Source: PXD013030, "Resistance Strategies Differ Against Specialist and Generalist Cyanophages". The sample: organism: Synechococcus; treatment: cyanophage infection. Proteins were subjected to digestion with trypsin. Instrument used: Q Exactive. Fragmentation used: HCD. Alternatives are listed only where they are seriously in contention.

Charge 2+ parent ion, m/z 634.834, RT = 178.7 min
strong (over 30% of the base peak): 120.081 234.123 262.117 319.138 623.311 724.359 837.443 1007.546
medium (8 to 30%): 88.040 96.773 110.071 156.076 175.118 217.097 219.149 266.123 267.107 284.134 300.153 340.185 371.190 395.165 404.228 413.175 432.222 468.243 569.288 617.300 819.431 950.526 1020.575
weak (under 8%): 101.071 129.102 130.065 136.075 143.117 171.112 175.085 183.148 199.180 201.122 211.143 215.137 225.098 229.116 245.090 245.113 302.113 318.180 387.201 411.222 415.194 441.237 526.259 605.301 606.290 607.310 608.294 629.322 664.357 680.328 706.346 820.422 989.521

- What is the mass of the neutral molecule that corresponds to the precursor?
  1267.653 Da, where the mass equals 2 times (m/z − 1.00728).

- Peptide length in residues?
  11 residues.

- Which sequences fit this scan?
  NFGLLTPIEQH (0.99)

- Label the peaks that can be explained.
  imm Q 101.071; imm H 110.071; imm F 120.081; int(GL-CO) 143.117; y1 156.076; int(GL) 171.112; int(PI-CO) 183.148; int(PI) 211.143; int(LT) 215.137; a2 234.123; b2-NH3 245.090; b2 262.117; y2-H2O 266.123; y2-NH3 267.107; y2 284.134; b3-NH3 302.113; int(FGL) 318.180; b3 319.138; int(PIE) 340.185; int(IEQ) 371.190; y3-H2O 395.165; a4 404.228; y3 413.175; b4-NH3 415.194; b4 432.222; int(PIEQ) 468.243; y4 526.259; y5-H2O 605.301; y5-NH3 606.290; y5 623.311; b6-NH3 629.322; y6-H2O 706.346; y6 724.359; y7-H2O 819.431; y7-NH3 820.422; y7 837.443; y8 950.526; y9 1007.546

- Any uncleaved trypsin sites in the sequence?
  Missed cleavages: none.

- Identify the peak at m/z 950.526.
  m/z 950.526 is y8: the last 8 residues (LLTPIEQH), charge 1+.

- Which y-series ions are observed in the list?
  y1, y2, y3, y4, y5, y6, y7, y8 and y9.

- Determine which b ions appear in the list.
  b2, b3 and b4.